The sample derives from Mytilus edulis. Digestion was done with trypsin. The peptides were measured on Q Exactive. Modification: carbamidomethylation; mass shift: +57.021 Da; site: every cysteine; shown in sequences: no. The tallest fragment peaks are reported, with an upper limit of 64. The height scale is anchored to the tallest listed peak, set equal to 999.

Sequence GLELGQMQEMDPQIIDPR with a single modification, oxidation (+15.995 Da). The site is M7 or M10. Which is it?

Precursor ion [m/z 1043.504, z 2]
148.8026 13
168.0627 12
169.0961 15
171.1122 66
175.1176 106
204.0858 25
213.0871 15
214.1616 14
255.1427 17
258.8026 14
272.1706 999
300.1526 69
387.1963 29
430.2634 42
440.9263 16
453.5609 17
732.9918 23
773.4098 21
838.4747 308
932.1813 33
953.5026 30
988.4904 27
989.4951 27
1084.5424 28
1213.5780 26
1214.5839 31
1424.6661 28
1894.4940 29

Checked against y9 at 1084.5424 and y10 at 1213.5780: M7 fits, no fit for M10. The site turns out to be M7: GLELGQM(ox)QEMDPQIIDPR.

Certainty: high, 99%
Peak assignments: 175.1176 [y1 +R], 272.1706 [y2 +P], 387.1963 [y3 +D], 838.4747 [y7], 953.5026 [y8 +D], 1084.5424 [y9 +M], 1213.5780 [y10 +E], 171.1122 [b2 +GL], 300.1526 [b3 +E], 255.1427 [y2-NH3], 213.0871 [int(DP)], 1214.5839 [y10 isotope]